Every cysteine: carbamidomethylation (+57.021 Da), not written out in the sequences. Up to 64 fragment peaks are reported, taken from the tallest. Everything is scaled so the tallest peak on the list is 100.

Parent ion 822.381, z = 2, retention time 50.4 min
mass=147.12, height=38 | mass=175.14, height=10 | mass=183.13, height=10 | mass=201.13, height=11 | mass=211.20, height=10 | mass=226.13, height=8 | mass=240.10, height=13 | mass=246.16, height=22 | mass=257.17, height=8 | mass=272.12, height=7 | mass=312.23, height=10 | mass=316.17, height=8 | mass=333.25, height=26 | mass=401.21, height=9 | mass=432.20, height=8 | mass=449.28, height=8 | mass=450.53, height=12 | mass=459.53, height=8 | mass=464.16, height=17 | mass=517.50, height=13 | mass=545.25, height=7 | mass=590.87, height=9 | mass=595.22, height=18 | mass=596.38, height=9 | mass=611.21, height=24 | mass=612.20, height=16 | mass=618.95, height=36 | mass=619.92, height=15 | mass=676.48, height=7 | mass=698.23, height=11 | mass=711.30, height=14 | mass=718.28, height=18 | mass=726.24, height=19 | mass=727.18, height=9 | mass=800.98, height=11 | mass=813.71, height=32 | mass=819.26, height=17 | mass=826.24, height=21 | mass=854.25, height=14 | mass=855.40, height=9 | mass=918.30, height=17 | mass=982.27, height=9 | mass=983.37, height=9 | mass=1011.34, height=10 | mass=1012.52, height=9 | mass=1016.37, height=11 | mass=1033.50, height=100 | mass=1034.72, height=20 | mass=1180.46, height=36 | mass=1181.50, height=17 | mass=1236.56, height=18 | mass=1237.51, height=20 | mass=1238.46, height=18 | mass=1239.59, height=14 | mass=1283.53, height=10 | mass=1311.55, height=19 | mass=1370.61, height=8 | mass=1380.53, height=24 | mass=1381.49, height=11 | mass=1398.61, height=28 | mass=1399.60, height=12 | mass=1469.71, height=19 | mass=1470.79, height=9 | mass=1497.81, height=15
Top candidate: RDEWMTVDFMSVK - 99%
Monoisotopic mass: 1642.7483 Da
Matched intensity: 53%
Cleavages seen: 10 of 12
Order not fixed by the main ion series: R1-D2, W4-M5
Peak annotations:
147.12: y1
246.16: y2
272.12: b2
316.17: y3-17
333.25: y3
401.21: b3
464.16: y4
590.87: b9^2+
611.21: y5
718.28: b5
726.24: y6
727.18: y6 13C
813.71: prec-18^2+
819.26: b6
918.30: b7
1016.37: b8-17
1033.50: b8
1180.46: b9
1181.50: b9 13C
1311.55: b10
1380.53: b11-18
1398.61: b11
1399.60: b11 13C
1469.71: y12-18 or a12
1497.81: b12

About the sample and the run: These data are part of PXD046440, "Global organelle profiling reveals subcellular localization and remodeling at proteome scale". The study covers Homo sapiens and Human coronavirus OC43. Sample details: strain: HEK293; material: cells. The proteins were cleaved with trypsin. Fragmentation was carried out by HCD, with Orbitrap Fusion Lumos as the instrument. Expect fragment mass errors of up to 0.5 m/z.